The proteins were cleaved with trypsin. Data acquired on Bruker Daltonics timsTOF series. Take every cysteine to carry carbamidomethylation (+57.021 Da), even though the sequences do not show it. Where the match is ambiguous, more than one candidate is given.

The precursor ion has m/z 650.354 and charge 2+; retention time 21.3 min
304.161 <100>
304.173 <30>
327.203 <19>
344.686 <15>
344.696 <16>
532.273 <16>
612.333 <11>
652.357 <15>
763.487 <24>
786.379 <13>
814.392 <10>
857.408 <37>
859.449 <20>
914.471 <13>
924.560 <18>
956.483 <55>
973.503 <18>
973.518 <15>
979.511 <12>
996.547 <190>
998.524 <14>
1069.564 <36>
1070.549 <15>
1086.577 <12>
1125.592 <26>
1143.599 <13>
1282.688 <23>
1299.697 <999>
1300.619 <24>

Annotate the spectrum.
304.16 [y2]; 327.20 [b3]; 344.69 [y5(2+)]; 532.27 [y4]; 612.33 [b6]; 786.38 [y6-17]; 857.41 [y7-17]; 956.48 [y8-17]; 973.50 [y8]; 979.51 [b9-17]; 996.55 [b9]; 1069.56 [y9-17]; 1086.58 [y9]; 1125.59 [b10]; 1299.70 [precursor]

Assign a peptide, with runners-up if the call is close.
NVIVADRIDER (prob. 99%)

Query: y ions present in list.
y2, y4, y5, y8 and y9.